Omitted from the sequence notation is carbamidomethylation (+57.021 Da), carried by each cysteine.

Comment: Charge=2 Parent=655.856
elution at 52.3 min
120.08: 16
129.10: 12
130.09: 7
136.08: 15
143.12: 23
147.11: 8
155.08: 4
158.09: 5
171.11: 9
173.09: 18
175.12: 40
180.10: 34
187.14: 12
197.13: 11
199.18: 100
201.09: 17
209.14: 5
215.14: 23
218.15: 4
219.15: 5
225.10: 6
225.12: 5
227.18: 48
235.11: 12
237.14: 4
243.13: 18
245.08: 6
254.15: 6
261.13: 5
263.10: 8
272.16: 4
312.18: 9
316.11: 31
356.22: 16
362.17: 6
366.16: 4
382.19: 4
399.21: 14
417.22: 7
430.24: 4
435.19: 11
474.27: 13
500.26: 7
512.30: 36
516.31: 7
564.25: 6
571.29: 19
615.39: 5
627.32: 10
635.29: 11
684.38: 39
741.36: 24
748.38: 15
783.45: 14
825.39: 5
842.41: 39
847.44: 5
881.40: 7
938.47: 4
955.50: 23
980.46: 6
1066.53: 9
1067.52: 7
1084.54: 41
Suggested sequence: LIELTNDLSHR
Confidence in the match: high, 99%
Chemical formula: C56H95N17O19
Intensity explained: 52%
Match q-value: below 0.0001
Source protein: Universal stress protein E (uspE, B4ETT2)
Species: Proteus mirabilis
Residues whose order the peaks leave open: none
Identified fragments: y1+ at 175.12 | y2+ at 312.18 | y3+ at 399.21 | y4+ at 512.30 | y5+ at 627.32 | y6+ at 741.36 | y7+ at 842.41 | y8+ at 955.50 | y9+ at 1084.54 | b2+ at 227.18 | y1-NH3+ at 158.09 | y3-NH3+ at 382.19 | y7-NH3+ at 825.39 | y8-NH3+ at 938.47 | y9-H2O+ at 1066.53 | y9-NH3+ at 1067.52 | a2+ at 199.18 | LT-CO internal at 187.14 | LT-H2O internal at 197.13 | LT internal at 215.14 | SH internal at 225.10 | IE-H2O internal at 225.12 | IE internal at 243.13
Looks chimeric with: AEDFVLAM(+15.99)GQGR (2+), giving b2+ at 201.09 | b3+ at 316.11 | y4+ at 417.22 | y6+ at 635.29 | y7+ at 748.38

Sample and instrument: The study's record names Candida albicans and Proteus mirabilis HI4320. The study asks why coinfection of enterocytes with Candida albicans and Proteus mirabilis causes more host cell damage than either microbe alone. For proteomics, P. mirabilis was grown in plain cell culture medium (KBM) or in Candida-conditioned KBM (CCM) for 5 h. Bacterial pellets (proteome) and supernatants (secretome) were analysed to compare hemolysin HpmA abundance. Recorded for this sample: strain: HI4320; medium: KBM cell culture medium; treatment: none (unconditioned medium); time: 5 h. The digesting enzyme was trypsin. The peptides were measured on Q Exactive HF.